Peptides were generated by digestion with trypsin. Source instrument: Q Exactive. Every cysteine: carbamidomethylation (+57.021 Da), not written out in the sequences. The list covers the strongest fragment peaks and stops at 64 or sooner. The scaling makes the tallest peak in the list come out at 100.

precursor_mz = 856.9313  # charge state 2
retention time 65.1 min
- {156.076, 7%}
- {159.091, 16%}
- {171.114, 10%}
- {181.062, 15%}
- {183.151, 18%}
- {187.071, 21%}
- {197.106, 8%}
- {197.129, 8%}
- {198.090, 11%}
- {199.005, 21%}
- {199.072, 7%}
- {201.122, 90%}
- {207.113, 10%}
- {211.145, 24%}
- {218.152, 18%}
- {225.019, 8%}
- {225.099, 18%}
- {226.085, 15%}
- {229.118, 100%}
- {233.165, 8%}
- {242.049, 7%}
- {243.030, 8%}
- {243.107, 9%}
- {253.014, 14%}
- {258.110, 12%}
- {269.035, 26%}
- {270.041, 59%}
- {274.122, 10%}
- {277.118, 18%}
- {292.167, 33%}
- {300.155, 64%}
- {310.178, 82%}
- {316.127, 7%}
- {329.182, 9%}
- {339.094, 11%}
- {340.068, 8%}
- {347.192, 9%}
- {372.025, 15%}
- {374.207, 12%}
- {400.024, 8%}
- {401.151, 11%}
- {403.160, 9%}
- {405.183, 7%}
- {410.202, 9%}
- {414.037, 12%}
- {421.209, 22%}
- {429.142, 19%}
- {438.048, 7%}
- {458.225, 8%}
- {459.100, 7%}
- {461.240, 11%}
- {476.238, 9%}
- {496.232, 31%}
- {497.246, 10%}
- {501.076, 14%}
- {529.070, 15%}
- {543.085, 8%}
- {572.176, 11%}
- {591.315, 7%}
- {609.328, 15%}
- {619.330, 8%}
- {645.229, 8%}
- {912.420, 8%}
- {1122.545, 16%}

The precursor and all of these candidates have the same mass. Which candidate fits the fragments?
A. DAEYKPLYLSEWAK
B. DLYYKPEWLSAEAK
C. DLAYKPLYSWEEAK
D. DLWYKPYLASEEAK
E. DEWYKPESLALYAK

Option C. Counting the matched b and y ions gives 2 for A, 3 for B, 8 for C, 4 for D and 1 for E.

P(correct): 99%
Labelled peaks: 229.118 [b2]; 201.122 [a2]; 300.155 [b3]; 218.152 [y2]; 1122.545 [y9]; 159.091 [Imm-W]; 374.207 [int. PLY]; 461.240 [int. PLYS]; 329.182 [y3-H2O]; 476.238 [y4]; 347.192 [y3]; 403.160 [int. SWE]; 912.420 [y7]; 458.225 [y4-H2O]; 591.315 [b5]